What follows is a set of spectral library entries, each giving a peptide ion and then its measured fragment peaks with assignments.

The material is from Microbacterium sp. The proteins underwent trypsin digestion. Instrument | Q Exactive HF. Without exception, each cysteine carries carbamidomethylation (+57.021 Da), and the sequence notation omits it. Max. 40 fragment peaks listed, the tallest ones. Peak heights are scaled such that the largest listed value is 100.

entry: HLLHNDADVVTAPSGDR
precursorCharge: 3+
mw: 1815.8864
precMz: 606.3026
mz_array: [145.098, 175.119, 183.113, 213.593, 223.156, 251.150, 266.130, 346.223, 364.233, 401.205, 434.198, 458.719, 508.250, 514.227, 531.252, 602.289, 666.290, 703.336, 703.468, 802.404, 901.479, 916.430, 1015.492, 1285.438]
intensity_array: [5, 41, 5, 4, 12, 22, 5, 4, 5, 4, 11, 20, 3, 13, 92, 35, 6, 100, 5, 35, 6, 48, 28, 3]
ann: [null, "y1+", null, null, "a2+", "b2+", "y5++", "b3-H2O+", "b3+", "b7++", "y4+", "b8++", "b9++", "y5-NH3+", "y5+", "y6+", null, "y7+", null, "y8+", "y9+", "b8+", "b9+", null]
Certainty: firm

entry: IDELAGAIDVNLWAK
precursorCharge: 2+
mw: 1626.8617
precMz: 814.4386
mz_array: [129.103, 157.133, 175.119, 197.129, 201.122, 215.139, 218.149, 218.452, 229.118, 243.133, 245.077, 313.183, 329.144, 330.166, 340.152, 358.161, 404.229, 429.198, 471.250, 517.316, 730.428, 845.452, 958.540, 1029.570, 1086.593, 1157.636]
intensity_array: [7, 7, 9, 7, 23, 12, 12, 7, 73, 11, 36, 8, 8, 8, 7, 100, 27, 28, 8, 9, 23, 25, 28, 12, 74, 56]
ann: ["y1-H2O+", null, null, null, "a2+", "internal EL-CO", "y2+", null, "b2+", "internal EL", "internal DE", null, "internal DVN", "a3+", "b3-H2O+", "b3+", "y3+", "internal DELA", "b4+", "y4+", "y6+", "y7+", "y8+", "y9+", "y10+", "y11+"]
Certainty: firm